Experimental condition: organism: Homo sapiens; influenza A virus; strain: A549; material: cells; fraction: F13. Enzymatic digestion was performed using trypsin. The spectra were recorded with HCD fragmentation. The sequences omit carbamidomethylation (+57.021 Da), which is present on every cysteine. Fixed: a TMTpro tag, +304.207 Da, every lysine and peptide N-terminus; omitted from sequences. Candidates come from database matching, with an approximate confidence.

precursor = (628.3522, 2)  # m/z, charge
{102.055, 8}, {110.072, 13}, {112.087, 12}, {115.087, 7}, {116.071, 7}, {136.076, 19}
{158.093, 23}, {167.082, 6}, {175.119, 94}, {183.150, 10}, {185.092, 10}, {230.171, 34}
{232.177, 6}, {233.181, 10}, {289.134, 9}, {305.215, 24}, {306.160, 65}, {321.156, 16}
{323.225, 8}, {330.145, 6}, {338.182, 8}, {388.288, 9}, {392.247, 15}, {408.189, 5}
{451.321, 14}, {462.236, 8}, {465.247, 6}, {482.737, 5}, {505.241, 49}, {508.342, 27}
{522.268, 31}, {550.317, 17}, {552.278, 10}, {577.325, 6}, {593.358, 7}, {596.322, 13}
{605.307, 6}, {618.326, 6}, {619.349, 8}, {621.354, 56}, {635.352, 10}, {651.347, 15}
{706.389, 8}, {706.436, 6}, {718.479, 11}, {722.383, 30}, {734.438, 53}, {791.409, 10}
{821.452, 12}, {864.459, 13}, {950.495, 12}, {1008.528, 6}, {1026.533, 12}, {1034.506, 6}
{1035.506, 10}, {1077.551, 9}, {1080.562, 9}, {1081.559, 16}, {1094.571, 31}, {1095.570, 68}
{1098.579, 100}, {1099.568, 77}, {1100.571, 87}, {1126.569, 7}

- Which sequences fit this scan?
    SGTALPSYR (confidence 0.99)

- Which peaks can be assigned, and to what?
  175.119	y1 +R
338.182	y2 +Y
522.268	y4 +PS
635.352	y5 +L
706.389	y6 +A
864.459	y8 +GT
392.247	b1 +S
550.317	b3 +GT
621.354	b4 +A
734.438	b5 +L
158.093	y1-NH3
321.156	y2-NH3
408.189	y3-NH3
505.241	y4-NH3
618.326	y5-NH3
593.358	a4
619.349	prec-H2O^2+
112.087	imm R-NH3
136.076	imm Y
305.215	cleaved tag